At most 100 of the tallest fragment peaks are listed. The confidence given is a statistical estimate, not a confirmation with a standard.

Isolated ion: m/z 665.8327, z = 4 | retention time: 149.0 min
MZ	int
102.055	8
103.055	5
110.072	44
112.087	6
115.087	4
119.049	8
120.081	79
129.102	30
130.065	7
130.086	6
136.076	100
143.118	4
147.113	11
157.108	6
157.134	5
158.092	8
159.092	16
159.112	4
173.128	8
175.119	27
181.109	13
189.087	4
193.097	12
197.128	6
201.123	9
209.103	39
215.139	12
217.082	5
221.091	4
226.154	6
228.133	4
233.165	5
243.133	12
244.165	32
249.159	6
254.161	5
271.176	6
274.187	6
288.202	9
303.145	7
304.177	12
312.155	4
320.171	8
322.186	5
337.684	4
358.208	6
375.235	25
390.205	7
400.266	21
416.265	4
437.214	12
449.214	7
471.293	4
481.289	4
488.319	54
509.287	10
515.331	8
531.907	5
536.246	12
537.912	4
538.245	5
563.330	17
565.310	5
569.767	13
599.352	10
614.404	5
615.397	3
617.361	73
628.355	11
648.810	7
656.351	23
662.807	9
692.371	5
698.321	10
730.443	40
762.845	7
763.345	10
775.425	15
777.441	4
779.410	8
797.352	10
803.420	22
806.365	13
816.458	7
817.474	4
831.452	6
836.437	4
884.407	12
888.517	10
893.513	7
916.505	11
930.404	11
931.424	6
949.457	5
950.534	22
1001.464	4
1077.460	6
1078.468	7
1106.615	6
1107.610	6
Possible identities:
  HALDKYSGEHWAESVGYLEISLR, probability 0.99
Modified residues: none
Formula: C120H178N32O37
Calculated mass: 2659.3031 Da
Precursor mass error: -0.5 ppm
Matched intensity: 57%
Cleavages seen: 18 of 22
Organism: Homo sapiens
Peak identities: Imm-E = 102.055, Imm-H = 110.072, Imm-R-NH3 = 112.087, Imm-Y = 136.076, y1-H2O = 157.108, y1-NH3 = 158.092, Imm-W = 159.092, internal IS-CO = 173.128, y1 = 175.119, a2 = 181.109, internal ES-CO = 189.087, internal GY-CO = 193.097, internal IS = 201.123, b2 = 209.103, internal LE-CO = 215.139, internal ES = 217.082, internal GY = 221.091, internal LE = 243.133, y2-NH3 = 271.176, y2 = 288.202, b3-H2O = 304.177, b3 = 322.186, y3-NH3 = 358.208, y3 = 375.235, b4 = 437.214, y4-NH3 = 471.293, y4 = 488.319, b14+++ = 537.912, b14+++ iso1 = 538.245, b5 = 565.310, b10++ = 569.767, y5-H2O = 599.352, y5 = 617.361, b11++ = 662.807, b12++ = 698.321, y6 = 730.443, b13++ = 762.845, b13++ iso1 = 763.345, b14-H2O++ = 797.352, b14++ = 806.365, b16++ = 884.407, y7 = 893.513, y8 = 950.534, b9 = 1001.464

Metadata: Source organism: Homo sapiens. Experimental condition: material: primary fibroblasts; treatment: interleukin 1-beta; extract: cytoplasmic fraction; method: Q Exactive, data-dependent, label-free. The protease used was trypsin. Fragmentation | HCD.